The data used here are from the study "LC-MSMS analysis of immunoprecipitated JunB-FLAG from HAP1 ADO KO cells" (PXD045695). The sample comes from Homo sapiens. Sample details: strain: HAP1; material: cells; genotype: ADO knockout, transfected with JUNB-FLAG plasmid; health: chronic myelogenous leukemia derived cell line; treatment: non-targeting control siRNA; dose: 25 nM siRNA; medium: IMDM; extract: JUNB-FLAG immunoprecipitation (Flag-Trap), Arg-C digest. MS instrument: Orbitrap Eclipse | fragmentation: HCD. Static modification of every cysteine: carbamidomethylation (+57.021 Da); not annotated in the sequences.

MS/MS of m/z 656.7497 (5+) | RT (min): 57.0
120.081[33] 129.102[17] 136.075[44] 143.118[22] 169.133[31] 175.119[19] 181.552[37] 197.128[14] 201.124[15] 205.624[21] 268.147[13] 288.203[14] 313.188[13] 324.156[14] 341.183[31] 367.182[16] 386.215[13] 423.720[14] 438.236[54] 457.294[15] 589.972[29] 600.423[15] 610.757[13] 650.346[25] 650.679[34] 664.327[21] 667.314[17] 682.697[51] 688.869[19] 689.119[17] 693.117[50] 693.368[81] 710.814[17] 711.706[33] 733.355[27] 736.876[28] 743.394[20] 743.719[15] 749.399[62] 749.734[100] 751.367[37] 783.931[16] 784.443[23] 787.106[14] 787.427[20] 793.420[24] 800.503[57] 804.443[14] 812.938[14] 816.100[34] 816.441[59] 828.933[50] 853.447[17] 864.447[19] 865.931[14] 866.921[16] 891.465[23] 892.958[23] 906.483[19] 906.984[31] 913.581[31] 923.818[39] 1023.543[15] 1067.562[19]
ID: GLPVGSPPESIISPHHTSEDSELIAEAKLLR (prob. 0.99)
PTMs: none | Theoretical neutral mass: 3278.7147 Da | Share of listed intensity explained: 50% | Organism: Homo sapiens | Order not shown by the fragments: G1-S6, P8-E9, H16-T17, S18-L23, A25-E26, A27-L29
Matched peaks: 175.119 (y1 +R), 288.203 (y2 +L), 600.423 (y5 +AKL), 800.503 (y7 +AE), 913.581 (y8 +I), 457.294 (y8++), 787.427 (y14++), 906.483 (y16++ +HT), 650.346 (y17+++ +H), 1023.543 (y18++ +P), 682.697 (y18+++), 711.706 (y19+++ +S), 749.399 (y20+++ +I), 787.106 (y21+++ +I), 816.100 (y22+++ +S), 891.465 (y24+++ +PE), 923.818 (y25+++ +P), 828.933 (y15-H2O++), 816.441 (b9-H2O), 143.118 (a2), 324.156 (int PPE), 341.183 (int PVGS), 438.236 (int PVGSP), 650.679 (y17+++ isotope), 749.734 (y20+++ isotope), 906.984 (y16++ isotope)